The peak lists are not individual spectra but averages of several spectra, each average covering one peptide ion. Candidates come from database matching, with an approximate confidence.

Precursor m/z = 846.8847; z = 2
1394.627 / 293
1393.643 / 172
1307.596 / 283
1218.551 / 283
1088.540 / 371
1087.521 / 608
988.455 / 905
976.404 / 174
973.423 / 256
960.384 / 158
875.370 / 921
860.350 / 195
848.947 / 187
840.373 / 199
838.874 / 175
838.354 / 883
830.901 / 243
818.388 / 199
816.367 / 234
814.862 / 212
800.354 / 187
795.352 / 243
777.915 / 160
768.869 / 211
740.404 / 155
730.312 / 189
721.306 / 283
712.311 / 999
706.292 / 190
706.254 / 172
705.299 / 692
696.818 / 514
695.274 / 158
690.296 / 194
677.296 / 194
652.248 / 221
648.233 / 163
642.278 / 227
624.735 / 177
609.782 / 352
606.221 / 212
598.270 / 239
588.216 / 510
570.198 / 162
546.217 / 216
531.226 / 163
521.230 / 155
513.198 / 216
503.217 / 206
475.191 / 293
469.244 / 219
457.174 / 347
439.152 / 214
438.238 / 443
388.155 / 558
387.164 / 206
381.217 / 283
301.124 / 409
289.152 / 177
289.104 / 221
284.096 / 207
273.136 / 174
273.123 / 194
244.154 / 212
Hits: {"NWSSMVLYNC(+57.02)GHPK": 0.99}
Elemental formula: C74H109N21O21S2
Share of listed intensity explained: 59%
Stretches of unproven order: N1-W2, H12-K14
Annotation: y6 (712.311), y7 (875.370), y8 (988.455), precursor-NH3++ (838.354), b6 (705.299), y9 (1087.521), b3 (388.155), y12++ (696.818), b5-H2O (588.216), y4 (438.238), b2 (301.124), y9 isotope (1088.540), y10++ (609.782), b4-H2O (457.174), b4 (475.191), y3 (381.217), y10 (1218.551), y5 (598.270), b5 (606.221), b2-NH3 (284.096), b7 (818.388), a6 (677.296), b6 isotope (706.292), b7-H2O (800.354), a2 (273.136), y6-NH3 (695.274)

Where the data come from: The material is from Zea mays. For these spectra the fragmentation method was CID.